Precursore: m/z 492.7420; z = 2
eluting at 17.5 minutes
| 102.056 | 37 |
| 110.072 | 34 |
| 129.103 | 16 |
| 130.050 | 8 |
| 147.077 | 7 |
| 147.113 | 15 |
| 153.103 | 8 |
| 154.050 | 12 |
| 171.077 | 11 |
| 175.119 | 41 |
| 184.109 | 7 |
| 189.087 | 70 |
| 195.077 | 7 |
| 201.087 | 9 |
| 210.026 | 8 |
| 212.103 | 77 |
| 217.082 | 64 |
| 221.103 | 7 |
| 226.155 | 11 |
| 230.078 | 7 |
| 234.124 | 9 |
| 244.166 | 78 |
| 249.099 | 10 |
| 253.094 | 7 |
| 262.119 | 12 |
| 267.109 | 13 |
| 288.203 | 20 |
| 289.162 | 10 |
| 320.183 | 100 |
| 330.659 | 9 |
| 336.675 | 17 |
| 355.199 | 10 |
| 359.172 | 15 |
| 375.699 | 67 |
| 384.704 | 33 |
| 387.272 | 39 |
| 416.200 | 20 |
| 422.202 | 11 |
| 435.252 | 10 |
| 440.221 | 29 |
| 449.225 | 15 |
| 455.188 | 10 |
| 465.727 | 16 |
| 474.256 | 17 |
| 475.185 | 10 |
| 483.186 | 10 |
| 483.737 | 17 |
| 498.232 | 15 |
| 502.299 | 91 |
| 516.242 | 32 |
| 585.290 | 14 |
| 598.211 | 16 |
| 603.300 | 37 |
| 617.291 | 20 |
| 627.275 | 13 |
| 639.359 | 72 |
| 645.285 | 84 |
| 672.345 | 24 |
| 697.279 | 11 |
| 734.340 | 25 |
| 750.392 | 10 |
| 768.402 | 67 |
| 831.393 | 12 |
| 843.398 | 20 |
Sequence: SEEHDVLR, confident, 99%
Modified residues: none
Molecular formula: C40H65N13O16
Calculated monoisotopic mass: 983.4672 Da
Bonds covered: 7 of 7
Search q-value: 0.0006
From protein: Hematopoietic lineage cell-specific protein (HCLS1, P14317)
Protein positions: 62-69
Taxon: Homo sapiens
Measured neutral mass: 983.469 Da
Cleavage: one end was not made by the enzyme
Stretches of unproven order: none
Matched peaks: 320.183 y5²⁺ | 502.299 y4 | 639.359 y5 | 189.087 a2 | 375.699 y6-H2O²⁺ | 768.402 y6 | 217.082 b2 | 175.119 y1 | 387.272 y3 | 102.056 imm. E | 110.072 imm. H | 384.704 y6²⁺ | 440.221 y7-H2O²⁺ | 288.203 y2 | 483.737 precursor-H2O²⁺ | 598.211 b5 | 449.225 y7²⁺ | 267.109 internal EH | 697.279 b6 | 483.186 b4 | 750.392 y6-H2O | 455.188 a4 | 249.099 internal EH-H2O | 253.094 internal HD

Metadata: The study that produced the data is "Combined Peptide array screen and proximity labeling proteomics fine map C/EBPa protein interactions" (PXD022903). In terms of species, the sample is from Homo sapiens. Experimental condition: strain: NB4; material: cells; genotype: BirA* ligase only (control); extract: neutravidin pulldown of biotinylated proteins; method: BioID, label-free DDA, Q Exactive HF-X. Cleaved with trypsin. Method used for fragmentation: HCD.